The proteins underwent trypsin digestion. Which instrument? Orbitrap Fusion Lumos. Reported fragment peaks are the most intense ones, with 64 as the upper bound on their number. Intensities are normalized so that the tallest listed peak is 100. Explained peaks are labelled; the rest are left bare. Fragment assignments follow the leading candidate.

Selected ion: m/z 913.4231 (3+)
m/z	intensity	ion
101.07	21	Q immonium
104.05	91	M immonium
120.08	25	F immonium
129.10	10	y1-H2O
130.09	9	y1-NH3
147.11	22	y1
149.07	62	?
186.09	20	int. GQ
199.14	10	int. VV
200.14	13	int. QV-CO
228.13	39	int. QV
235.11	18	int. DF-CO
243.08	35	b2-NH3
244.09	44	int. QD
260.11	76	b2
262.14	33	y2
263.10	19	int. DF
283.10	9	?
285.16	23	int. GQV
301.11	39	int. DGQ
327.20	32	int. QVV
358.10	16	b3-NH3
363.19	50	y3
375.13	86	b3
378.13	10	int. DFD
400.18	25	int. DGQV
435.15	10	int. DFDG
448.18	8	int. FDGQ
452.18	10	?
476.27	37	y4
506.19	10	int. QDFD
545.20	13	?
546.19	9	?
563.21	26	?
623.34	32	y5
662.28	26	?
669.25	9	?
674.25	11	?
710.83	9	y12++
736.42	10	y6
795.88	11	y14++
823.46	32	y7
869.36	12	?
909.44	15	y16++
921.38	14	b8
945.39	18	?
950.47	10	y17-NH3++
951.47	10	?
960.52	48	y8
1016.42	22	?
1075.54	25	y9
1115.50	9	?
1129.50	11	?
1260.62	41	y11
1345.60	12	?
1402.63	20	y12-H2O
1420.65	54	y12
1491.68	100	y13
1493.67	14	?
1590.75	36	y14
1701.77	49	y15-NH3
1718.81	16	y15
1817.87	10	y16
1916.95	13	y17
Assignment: MQDFDGQVVQVAC(+57.02)GQDHSLFLTDK [almost certain]
Mods: carbamidomethylation on C13
Chemical formula: C117H180N32O40S2
Calculated monoisotopic mass: 2737.2476 Da
Precursor mass error: -0.0 ppm
Intensity explained: 83%
Observed mass: 2737.247 Da
Stretches of unproven order: M1-Q2, F4-Q7, G14-Q15